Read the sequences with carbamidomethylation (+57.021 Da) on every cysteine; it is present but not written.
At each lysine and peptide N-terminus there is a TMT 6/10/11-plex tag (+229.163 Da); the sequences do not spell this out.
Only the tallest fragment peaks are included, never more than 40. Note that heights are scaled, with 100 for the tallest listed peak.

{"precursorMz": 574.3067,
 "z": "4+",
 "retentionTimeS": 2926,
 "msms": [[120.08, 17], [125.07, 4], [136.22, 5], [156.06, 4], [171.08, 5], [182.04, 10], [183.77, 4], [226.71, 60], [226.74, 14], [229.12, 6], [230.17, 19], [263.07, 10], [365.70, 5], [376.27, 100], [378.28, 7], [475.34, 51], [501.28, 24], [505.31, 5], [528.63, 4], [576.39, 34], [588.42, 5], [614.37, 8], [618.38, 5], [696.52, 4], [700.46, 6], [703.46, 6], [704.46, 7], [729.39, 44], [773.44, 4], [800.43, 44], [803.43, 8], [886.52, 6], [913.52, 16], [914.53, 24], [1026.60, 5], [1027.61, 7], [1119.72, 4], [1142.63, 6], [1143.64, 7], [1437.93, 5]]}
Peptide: GVDLDALLDM(ox)STDDLVK
ID confidence: 0.99
Calculated monoisotopic mass: 2293.2129 Da; Precursor error: -6.6 ppm; Matched intensity: 55%; Precursor neutral mass: 2293.198 Da; Stretches of unproven order: G1-D3, D9-D13
Peak labels: 376.27 [y1+ +K]; 475.34 [y2+ +V]; 588.42 [y3+ +L]; 703.46 [y4+ +D]; 501.28 [b3+ +GVD]; 614.37 [b4+ +L]; 729.39 [b5+ +D]; 800.43 [b6+ +A]; 913.52 [b7+ +L]; 1026.60 [b8+ +L]; 229.12 [int DL]; 263.07 [int DM(ox)]; 230.17 [cleaved tag]

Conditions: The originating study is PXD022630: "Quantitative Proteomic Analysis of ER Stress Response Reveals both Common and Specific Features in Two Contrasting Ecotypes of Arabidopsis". The material is from Arabidopsis thaliana. Conditions of this sample: material: whole seedlings. Enzyme: trypsin. Instrument = Q Exactive; fragmentation = HCD.